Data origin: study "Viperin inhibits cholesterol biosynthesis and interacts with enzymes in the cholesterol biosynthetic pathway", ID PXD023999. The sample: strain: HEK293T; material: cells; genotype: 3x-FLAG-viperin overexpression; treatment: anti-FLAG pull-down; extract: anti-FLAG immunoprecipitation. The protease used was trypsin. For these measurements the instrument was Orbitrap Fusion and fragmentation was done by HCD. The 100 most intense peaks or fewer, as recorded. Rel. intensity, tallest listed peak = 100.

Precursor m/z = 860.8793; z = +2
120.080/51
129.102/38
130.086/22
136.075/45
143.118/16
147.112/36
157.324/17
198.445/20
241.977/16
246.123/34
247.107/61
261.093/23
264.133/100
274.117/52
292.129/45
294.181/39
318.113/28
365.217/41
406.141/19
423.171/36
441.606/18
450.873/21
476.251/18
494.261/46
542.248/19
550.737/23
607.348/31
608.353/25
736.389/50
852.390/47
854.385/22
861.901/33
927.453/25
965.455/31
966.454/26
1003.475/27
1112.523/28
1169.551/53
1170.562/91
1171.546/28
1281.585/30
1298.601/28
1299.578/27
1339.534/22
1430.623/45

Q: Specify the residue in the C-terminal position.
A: The residue is lysine (K).

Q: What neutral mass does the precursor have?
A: That works out to 1719.744 Da: (m/z − 1.00728) × 2.

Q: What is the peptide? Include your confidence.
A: {"QYMEGFNDELEAFK": "secure"}

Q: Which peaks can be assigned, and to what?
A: 264.133: a2, 1169.551: y10, 274.117: b2-H2O, 120.080: F immonium, 736.389: y6, 494.261: y4, 292.129: b2, 136.075: Y immonium, 365.217: y3, 294.181: y2, 129.102: y1-H2O, 423.171: b3, 147.112: y1, 965.455: y8, 607.348: y5, 1298.601: y11, 1112.523: y9, 318.113: int(MEG), 966.454: y8 isotope, 608.353: y5 isotope, 261.093: int(ME), 1339.534: b11-NH3, 130.086: y1-NH3, 406.141: b3-NH3, 476.251: y4-H2O